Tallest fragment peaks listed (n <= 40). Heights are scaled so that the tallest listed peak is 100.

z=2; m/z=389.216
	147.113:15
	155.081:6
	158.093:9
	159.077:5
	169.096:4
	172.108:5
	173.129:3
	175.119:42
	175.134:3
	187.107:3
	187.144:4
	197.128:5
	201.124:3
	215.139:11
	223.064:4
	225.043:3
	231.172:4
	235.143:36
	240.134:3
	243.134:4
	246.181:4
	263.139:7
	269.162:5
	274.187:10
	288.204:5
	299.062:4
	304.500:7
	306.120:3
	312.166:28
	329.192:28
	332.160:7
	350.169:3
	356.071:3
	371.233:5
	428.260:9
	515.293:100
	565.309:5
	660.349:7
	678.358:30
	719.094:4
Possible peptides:
1. VYSVPGR 98%
PTMs: none
Theoretical neutral mass: 776.4181 Da
Cleavages seen: 5 of 6
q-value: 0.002
Taxon: Homo sapiens
Order taken from the database: P5-G6
Marked peaks: internal PG (155.081), y1-NH3 (158.093), internal SV-H2O (169.096), y1 (175.119), internal SV (187.107), internal VP (197.128), a2 (235.143), b2 (263.139), y3-NH3 (312.166), y3 (329.192), b3-H2O (332.160), b3 (350.169), y4 (428.260), y5 (515.293), y6-H2O (660.349), y6 (678.358)

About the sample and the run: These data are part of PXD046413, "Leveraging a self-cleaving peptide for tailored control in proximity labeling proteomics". Sampled organism(s): Homo sapiens. Sample details: material: cells; extract: streptavidin pull-down of biotinylated proteins. The proteins were cleaved with trypsin. Data were collected on Q Exactive HF. Note that fragments of known charge are reported as if singly charged.